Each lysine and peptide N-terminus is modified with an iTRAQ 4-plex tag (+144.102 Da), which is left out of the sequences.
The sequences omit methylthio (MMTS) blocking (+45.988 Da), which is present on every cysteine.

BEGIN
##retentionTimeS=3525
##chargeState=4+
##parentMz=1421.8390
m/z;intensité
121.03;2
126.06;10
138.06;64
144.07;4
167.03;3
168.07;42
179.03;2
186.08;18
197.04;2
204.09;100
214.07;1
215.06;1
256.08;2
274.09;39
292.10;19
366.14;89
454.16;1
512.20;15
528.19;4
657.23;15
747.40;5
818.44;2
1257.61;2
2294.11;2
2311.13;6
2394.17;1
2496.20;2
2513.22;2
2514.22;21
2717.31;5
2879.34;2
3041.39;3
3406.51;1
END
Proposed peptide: no confident match
Precursor neutral mass: 5683.327 Da

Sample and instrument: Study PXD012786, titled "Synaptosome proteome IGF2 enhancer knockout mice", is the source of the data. Organism: Mus musculus. Recorded for this sample: strain: 129S1 background; material: striatal synaptosomes; itraq channels: wild type and Igf2 enhancer knockout striatum pools. Digestion: trypsin. Spectrometer: Q Exactive.